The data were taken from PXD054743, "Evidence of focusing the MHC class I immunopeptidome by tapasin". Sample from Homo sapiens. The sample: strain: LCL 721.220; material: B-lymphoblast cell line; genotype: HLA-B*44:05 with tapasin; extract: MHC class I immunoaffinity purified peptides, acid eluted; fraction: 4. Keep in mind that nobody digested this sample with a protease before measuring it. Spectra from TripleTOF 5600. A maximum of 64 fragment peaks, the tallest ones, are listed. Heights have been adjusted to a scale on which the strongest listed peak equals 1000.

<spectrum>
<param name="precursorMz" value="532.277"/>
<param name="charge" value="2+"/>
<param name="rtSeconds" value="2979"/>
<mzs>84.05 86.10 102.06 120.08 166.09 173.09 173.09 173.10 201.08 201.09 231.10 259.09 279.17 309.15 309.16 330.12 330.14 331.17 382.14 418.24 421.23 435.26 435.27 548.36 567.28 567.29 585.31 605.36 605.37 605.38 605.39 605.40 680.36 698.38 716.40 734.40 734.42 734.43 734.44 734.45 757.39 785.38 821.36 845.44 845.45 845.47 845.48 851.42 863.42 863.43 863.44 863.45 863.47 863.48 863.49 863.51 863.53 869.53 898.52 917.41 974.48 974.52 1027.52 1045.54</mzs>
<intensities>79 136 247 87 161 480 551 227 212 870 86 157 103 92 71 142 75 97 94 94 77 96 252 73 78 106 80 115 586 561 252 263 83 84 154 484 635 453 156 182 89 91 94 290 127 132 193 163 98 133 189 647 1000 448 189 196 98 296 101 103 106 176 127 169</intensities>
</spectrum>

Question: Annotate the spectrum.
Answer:
  166.09 y1
  279.17 y2
  435.27 y3
  548.36 y4
  605.37 y5
  734.42 y6
  863.47 y7
  201.09 b2
  330.12 b3
  785.38 b7
  418.24 y3-NH3
  716.40 y6-H2O
  845.45 y7-H2O
  974.48 y8-H2O
  173.09 a2
  86.10 Imm-L/I
  120.08 Imm-F

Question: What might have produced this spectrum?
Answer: AEEEGLRLF
Confidence: confident, 99%